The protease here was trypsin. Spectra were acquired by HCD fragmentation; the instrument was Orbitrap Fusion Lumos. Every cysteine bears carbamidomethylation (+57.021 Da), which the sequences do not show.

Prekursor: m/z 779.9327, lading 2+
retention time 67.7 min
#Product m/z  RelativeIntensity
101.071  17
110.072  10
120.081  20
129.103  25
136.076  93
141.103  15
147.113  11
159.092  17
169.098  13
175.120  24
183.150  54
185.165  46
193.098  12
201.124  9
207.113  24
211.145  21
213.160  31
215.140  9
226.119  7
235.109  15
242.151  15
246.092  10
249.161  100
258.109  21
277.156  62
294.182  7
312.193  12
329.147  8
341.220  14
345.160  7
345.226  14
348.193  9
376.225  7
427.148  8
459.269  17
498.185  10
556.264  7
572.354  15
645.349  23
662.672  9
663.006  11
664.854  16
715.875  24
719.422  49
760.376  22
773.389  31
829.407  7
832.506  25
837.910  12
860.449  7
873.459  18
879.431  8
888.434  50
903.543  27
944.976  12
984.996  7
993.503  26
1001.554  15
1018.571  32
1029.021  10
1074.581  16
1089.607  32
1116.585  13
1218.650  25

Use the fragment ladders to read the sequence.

In neutral form, the 2+ precursor at m/z 779.9327 has a mass of 1557.851 Da.

y series, C-terminal residue first, counted from water plus a proton (19.018):
y1 175.120: +156.102 = R
y3 345.226: +170.106 = a gap that fits A + V, or G + L/I (order open)
y4 459.269: +114.043 = N
y5 572.354: +113.085 = L/I
y6 719.422: +147.068 = F
y7 832.506: +113.084 = L/I
y8 903.543: +71.037 = A
y9 1018.571: +115.028 = D
y10 1089.607: +71.036 = A
y11 1218.650: +129.043 = E
MH+ - last y ion: 340.21 = a gap of unknown composition

b ions, from the N-terminus, starting at a proton (1.007):
b2 213.160: +212.153 = a gap that fits L/I + V (order open)
b3 341.220: +128.060 = Q

Together the steps give (212.153 Da)QEADALFLN(170.106 Da)R, with each open stretch written as its mass. L stands for leucine or isoleucine, which have the same mass.

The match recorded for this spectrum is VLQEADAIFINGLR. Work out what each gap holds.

212.153 Da is VL, whose residues add up to 212.152.
170.106 Da is GL, whose residues add up to 170.106.
Its calculated mass is 1557.851 Da, and the precursor gives 1557.851.

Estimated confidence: 99%
Identified fragments:
y6: 719.422
a2: 185.165
y9: 1018.571
y10: 1089.607
b2: 213.160
y8: 903.543
y7: 832.506
y11: 1218.650
y1: 175.120
internal ADA: 258.109
immonium F: 120.081
immonium Q: 101.071
y4: 459.269
y12-H2O²⁺: 664.854
y5: 572.354
y9-NH3: 1001.554
b3: 341.220
y3: 345.226
internal QEA: 329.147